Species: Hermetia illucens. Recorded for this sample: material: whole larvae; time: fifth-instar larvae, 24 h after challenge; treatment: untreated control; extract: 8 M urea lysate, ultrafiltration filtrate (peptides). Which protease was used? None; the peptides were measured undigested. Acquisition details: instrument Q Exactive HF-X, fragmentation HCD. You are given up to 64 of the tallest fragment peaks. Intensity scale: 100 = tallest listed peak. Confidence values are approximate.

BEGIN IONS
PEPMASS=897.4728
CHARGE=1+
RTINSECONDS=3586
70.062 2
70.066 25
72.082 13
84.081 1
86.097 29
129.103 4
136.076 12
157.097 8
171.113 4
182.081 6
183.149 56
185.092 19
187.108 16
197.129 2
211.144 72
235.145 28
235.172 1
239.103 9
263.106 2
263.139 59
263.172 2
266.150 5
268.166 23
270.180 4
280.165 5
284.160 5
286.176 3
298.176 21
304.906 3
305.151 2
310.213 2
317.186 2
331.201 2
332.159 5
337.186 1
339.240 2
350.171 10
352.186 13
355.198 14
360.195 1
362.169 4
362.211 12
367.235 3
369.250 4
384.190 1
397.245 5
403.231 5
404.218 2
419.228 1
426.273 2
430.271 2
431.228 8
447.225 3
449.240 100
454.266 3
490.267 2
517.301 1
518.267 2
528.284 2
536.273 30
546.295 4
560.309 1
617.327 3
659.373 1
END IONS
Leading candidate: VYVSPLGY [very strong]
PTMs: none
Formula: C44H64N8O12
Monoisotopic mass: 896.4644 Da
Share of listed intensity explained: 90%
Bond coverage: 6 of 7
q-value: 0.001
Protein: Uncharacterized protein (HERILL_LOCUS4050, A0A7R8UHV2)
Protein positions: 17-24
Residues whose order the peaks leave open: V1-Y2
Peak assignments: immonium P (70.066) | immonium V (72.082) | immonium L/I (86.097) | immonium Y (136.076) | SP-CO internal (157.097) | LG internal (171.113) | y1 (182.081) | PL-CO internal (183.149) | SP internal (185.092) | VS internal (187.108) | PL internal (211.144) | a2 (235.145) | y2 (239.103) | b2 (263.139) | VSP-H2O internal (266.150) | PLG internal (268.166) | SPL-H2O internal (280.165) | VSP internal (284.160) | SPL internal (298.176) | YVS-H2O internal (332.159) | YVS internal (350.171) | y3 (352.186) | SPLG internal (355.198) | b3 (362.211) | VSPL internal (397.245) | b4-H2O (431.228) | YVSP internal (447.225) | b4 (449.240) | y5-H2O (518.267) | b5-H2O (528.284) | y5 (536.273) | b5 (546.295) | y6-H2O (617.327) | b6 (659.373)